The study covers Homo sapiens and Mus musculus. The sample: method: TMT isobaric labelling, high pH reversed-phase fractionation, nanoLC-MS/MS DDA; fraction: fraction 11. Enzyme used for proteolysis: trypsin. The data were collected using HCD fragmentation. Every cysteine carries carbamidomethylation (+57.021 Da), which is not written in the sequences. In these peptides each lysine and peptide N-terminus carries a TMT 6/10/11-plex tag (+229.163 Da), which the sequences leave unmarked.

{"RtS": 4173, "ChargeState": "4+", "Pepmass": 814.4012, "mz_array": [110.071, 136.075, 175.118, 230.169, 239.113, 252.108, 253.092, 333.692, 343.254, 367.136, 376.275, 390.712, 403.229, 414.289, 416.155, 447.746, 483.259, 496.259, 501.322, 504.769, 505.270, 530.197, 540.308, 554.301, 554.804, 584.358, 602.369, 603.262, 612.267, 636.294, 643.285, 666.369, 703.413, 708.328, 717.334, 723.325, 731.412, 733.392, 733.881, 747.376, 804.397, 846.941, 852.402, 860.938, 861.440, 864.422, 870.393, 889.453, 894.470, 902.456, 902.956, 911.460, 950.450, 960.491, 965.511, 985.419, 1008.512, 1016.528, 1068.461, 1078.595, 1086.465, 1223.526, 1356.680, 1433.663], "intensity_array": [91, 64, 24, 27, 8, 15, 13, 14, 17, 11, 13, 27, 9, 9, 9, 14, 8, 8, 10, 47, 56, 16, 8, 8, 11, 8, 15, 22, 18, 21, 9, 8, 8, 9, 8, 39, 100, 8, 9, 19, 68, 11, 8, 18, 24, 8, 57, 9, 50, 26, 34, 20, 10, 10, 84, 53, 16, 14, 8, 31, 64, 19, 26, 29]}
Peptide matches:
  LASTEYAIYDHNITPLHTDFSGSSTER (prob. 99%)
Modifications: only the fixed ones | Formula: C140[13C]4H217N36[15N]O49 | Error: +0.8 ppm | Intensity explained: 79% | Observed mass: 3253.576 Da | Stretches of unproven order: Y9-D10, P15-L16, G22-E26
What each peak is: y1 (175.12), y6 (636.29), y7 (723.33), y8 (870.39), y9 (985.42), y10 (1086.47), y11 (1223.53), y11++ (612.27), y13 (1433.66), y13++ (717.33), b1 (343.25), b2 (414.29), b3 (501.32), b4 (602.37), b5 (731.41), b6 (894.47), b7 (965.51), b8 (1078.60), b10 (1356.68), b11++ (747.38), b12++ (804.40), b13++ (860.94), b14++ (911.46), b16++ (1016.53), y10-H2O (1068.46), y11-H2O++ (603.26), y13-H2O++ (708.33), b4-H2O (584.36), b14-H2O++ (902.46), b14-NH3++ (902.96), a5 (703.41), int. HT (239.11), int. HN (252.11), int. DH (253.09), int. DHN (367.14), int. YDH (416.16), int. YDHN (530.20), imm. H (110.07), imm. Y (136.08), cleaved tag (230.17), b13++ isotope (861.44)